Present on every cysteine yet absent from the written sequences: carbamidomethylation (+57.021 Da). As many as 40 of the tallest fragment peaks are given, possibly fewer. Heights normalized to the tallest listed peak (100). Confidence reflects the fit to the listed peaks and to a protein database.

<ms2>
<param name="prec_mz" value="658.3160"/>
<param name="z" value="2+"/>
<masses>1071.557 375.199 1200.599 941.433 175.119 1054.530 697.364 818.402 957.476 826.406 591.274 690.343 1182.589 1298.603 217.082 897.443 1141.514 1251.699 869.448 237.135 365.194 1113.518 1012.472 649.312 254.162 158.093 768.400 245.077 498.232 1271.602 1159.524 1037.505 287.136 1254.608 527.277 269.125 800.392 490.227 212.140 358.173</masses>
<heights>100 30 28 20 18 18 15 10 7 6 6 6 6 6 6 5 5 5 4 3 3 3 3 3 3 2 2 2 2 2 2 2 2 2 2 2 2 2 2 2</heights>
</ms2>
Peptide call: DEPRQVTDAER (confident)
PTMs: none; Calculated monoisotopic mass: 1314.6164 Da; Precursor error: +0.8 ppm; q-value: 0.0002; From protein: Large ribosomal subunit protein eL13 (rpl-13, P91128); Location: 164-174; Neutral mass: 1314.617 Da; Cleavage: one end was not made by the enzyme; Residues the ladder does not order: P3-R4
Ion assignments: y1-NH3 = 158.093 | y1 = 175.119 | a2 = 217.082 | b2 = 245.077 | int. PR = 254.162 | y2-NH3 = 287.136 | y3-NH3 = 358.173 | y3 = 375.199 | y4 = 490.227 | b4 = 498.232 | y9-H2O^2 = 527.277 | y5 = 591.274 | prec-H2O^2 = 649.312 | y6 = 690.343 | int. PRQVTD = 697.364 | y7-H2O = 800.392 | y7 = 818.402 | b7 = 826.406 | b8 = 941.433 | y8-NH3 = 957.476 | b9 = 1012.472 | y9-NH3 = 1054.530 | y9 = 1071.557 | a10 = 1113.518 | b10 = 1141.514 | y10-H2O = 1182.589 | y10 = 1200.599

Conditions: The specimen is from Caenorhabditis elegans. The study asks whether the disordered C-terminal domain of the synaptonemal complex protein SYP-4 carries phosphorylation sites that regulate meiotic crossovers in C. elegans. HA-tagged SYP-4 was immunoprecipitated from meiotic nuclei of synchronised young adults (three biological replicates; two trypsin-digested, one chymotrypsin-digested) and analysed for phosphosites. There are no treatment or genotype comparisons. Conditions of this sample: strain: syp-4::ha(ie29); gfp::cosa-1(meIs8); genotype: HA-tagged SYP-4, GFP-tagged COSA-1; material: meiotic nuclei from germline; time: young adult (48 hours after L1); medium: peptone-enriched nematode growth medium with E. coli OP50; treatment: bait: anti-HA antibody (SYP-4::HA); extract: anti-HA immunoprecipitation, in-gel digestion. Proteins were digested with chymotrypsin.